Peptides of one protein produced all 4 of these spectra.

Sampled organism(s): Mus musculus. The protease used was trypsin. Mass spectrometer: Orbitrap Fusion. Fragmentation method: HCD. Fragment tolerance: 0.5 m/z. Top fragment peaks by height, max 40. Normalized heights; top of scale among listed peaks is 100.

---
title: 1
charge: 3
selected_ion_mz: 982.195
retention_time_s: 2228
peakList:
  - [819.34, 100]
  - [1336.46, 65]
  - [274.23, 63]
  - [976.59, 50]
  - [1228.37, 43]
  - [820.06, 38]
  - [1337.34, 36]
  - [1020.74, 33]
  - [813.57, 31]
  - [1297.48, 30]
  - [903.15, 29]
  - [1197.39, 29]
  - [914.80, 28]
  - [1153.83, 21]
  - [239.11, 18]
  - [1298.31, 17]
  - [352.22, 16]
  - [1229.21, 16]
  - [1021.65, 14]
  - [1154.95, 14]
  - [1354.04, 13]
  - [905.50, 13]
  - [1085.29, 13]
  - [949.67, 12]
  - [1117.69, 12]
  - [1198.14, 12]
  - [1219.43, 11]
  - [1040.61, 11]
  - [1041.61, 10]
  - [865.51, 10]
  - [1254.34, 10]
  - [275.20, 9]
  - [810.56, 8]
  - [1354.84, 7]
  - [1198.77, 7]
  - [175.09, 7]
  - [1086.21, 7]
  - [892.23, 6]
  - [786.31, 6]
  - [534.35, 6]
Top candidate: THLSLSHEPDKKGVPRDFTLPISDVR - confident
Annotated peaks:
175.09 → y(1)
274.23 → y(2)
914.80 → y(16)++
1020.74 → y(18)++
1085.29 → y(19)++
1153.83 → y(20)++
1197.39 → y(21)++
1297.48 → y(23)++
865.51 → y(23)+++
1354.04 → y(24)++
903.15 → y(24)+++
239.11 → b(2)
352.22 → b(3)
905.50 → b(8)
1117.69 → b(10)
892.23 → b(16)++
949.67 → b(17)++
1336.46 → b(24)++
534.35 → b(5)-H2O
976.59 → prec-H2O+++

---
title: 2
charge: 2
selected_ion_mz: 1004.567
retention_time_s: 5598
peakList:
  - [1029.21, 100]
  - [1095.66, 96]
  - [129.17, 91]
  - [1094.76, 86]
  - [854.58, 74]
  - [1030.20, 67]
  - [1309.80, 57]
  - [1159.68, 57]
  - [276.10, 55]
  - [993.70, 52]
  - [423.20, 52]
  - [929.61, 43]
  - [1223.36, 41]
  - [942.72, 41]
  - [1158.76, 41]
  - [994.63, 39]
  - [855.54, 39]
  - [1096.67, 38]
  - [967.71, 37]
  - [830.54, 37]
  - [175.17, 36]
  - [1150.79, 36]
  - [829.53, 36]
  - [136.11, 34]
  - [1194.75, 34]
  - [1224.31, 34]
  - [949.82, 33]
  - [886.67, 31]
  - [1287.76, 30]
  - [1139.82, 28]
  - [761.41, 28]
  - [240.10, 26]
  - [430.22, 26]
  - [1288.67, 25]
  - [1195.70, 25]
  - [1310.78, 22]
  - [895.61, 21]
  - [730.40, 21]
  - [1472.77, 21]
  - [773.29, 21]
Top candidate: FQFLYDVQLPIVEKIR - confident
Annotated peaks:
175.17 → y(1)
854.58 → y(7)
967.71 → y(8)
1095.66 → y(9)
1194.75 → y(10)
1309.80 → y(11)
1472.77 → y(12)
276.10 → b(2)
423.20 → b(3)
895.61 → b(7)-H2O
136.11 → imm Y
855.54 → y(7) iso1
1096.67 → y(9) iso1
1195.70 → y(10) iso1
1310.78 → y(11) iso1

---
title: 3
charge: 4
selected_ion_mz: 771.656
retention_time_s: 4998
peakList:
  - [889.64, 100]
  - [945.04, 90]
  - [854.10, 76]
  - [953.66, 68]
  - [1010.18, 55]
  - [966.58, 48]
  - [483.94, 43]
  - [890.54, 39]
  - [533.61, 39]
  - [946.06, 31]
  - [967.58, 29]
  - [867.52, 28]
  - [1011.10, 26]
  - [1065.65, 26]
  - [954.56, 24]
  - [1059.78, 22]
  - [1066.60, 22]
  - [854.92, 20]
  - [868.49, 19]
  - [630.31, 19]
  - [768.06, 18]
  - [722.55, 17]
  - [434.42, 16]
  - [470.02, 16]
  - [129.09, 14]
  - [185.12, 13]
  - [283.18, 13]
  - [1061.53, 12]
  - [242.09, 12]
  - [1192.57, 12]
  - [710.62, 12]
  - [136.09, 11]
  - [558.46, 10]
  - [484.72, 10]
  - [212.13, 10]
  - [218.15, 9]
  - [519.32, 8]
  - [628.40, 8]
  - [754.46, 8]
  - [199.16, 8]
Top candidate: NPAFKPVLVVIQAGDDNLMKDMNQNLAK - confident
Annotated peaks:
218.15 → y(2)
1061.53 → y(9)
1192.57 → y(10)
710.62 → y(12)++
768.06 → y(13)++
854.10 → y(15)++
889.64 → y(16)++
953.66 → y(17)++
1010.18 → y(18)++
1059.78 → y(19)++
212.13 → b(2)
283.18 → b(3)
558.46 → b(5)
754.46 → b(7)
867.52 → b(8)
434.42 → b(8)++
966.58 → b(9)
483.94 → b(9)++
1065.65 → b(10)
533.61 → b(10)++
129.09 → y(1)-H2O
868.49 → b(8) iso1
967.58 → b(9) iso1

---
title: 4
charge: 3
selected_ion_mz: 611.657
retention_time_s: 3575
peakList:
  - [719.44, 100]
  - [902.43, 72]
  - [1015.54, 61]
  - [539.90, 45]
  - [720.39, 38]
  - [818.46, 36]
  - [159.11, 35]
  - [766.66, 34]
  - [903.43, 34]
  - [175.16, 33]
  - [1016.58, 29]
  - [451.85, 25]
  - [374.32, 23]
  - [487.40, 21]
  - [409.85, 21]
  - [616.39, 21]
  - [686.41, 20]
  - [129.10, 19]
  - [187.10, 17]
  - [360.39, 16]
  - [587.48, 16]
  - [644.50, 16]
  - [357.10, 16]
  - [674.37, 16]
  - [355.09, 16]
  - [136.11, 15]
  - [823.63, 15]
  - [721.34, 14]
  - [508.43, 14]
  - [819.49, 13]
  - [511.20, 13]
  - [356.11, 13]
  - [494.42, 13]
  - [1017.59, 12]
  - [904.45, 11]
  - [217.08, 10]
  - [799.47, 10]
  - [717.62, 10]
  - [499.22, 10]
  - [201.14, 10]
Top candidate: TDTRAEIDLVCELAKR - confident
Annotated peaks:
175.16 → y(1)
374.32 → y(3)
487.40 → y(4)
616.39 → y(5)
719.44 → y(6)
360.39 → y(6)++
818.46 → y(7)
409.85 → y(7)++
539.90 → y(14)+++
217.08 → b(2)
674.37 → b(6)
902.43 → b(8)
451.85 → b(8)++
1015.54 → b(9)
508.43 → b(9)++
720.39 → y(6) iso1
819.49 → y(7) iso1
903.43 → b(8) iso1
1016.58 → b(9) iso1

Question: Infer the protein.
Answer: Monofunctional C1-tetrahydrofolate synthase, mitochondrial (Mthfd1l, Q3V3R1).

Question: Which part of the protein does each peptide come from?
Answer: NPAFKPVLVVIQAGDDNLMKDMNQNLAK (92-119), TDTRAEIDLVCELAKR (803-818), FQFLYDVQLPIVEKIR (854-869), THLSLSHEPDKKGVPRDFTLPISDVR (909-934).

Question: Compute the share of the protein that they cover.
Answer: Coverage = 86/977 residues = 9%.